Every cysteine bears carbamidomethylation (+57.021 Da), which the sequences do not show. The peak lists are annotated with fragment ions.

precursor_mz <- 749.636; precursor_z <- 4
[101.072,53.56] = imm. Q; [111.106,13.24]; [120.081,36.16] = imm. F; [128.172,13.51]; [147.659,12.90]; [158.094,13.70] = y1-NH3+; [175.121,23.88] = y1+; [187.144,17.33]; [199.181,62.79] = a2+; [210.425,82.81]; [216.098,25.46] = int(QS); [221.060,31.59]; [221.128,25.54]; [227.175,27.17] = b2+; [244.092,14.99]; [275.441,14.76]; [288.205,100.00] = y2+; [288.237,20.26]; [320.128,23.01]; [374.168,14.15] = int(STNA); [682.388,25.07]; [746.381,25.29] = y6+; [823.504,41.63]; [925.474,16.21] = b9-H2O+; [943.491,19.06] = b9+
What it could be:
1. LLQSQSTNAILTTFNEVNM(ox)KPVM(ox)DLR (uncertain)

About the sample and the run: The sample analysed here came from Cupriavidus necator H16. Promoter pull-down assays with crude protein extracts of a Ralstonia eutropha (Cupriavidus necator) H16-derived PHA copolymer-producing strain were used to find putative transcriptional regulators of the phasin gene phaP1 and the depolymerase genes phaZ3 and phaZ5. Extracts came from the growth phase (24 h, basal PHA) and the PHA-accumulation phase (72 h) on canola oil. Proteins were cut into peptides with trypsin. The measurements were made on Q Exactive HF. Fragment m/z values are singly charged equivalents where a charge could be assigned, and as recorded otherwise.